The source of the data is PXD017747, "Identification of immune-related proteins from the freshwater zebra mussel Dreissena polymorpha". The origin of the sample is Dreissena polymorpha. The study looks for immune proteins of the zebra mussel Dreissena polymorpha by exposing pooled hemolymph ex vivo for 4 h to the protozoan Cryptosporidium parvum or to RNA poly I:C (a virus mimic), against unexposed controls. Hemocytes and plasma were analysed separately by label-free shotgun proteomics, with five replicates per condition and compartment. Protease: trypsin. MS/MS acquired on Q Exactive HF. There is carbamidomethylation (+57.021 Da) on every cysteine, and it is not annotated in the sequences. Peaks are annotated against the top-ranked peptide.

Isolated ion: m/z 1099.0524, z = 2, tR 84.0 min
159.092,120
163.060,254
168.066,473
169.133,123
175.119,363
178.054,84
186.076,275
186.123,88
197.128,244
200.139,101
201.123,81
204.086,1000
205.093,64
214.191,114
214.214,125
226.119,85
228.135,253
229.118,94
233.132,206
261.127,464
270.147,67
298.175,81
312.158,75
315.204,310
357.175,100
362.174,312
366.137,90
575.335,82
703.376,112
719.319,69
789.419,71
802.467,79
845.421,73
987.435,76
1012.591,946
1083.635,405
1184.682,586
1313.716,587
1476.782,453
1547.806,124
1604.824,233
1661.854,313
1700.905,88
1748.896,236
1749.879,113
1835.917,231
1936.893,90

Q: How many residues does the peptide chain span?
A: The peptide is 20 residues long.

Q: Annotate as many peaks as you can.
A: 175.12: y1, 575.34: y4, 703.38: y5, 802.47: y6, 1012.59: y8, 1083.64: y9, 1184.68: y10, 1313.72: y11, 1476.78: y12, 1547.81: y13, 1604.82: y14, 1661.85: y15, 1748.90: y16, 1835.92: y17, 261.13: b2, 362.17: b3, 197.13: b2-64, 298.18: b3-64, 233.13: a2, 200.14: int VQ-28, 228.14: int VQ, 270.15: int TAP, 159.09: Imm-W

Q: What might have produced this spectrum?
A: M(ox)LTSSGGAYETAPIVQWLTR, probability 99%

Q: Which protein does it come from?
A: Alpha-2-macroglobulin (DPMN_107739, A0A9D4K7I7), residues 1360 to 1379; it is shared, with other genes numbering 2.

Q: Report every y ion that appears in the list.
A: y1, y4, y5, y6, y8, y9, y10, y11, y12, y13, y14, y15, y16 and y17.

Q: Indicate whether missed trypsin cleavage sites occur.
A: Count: 0.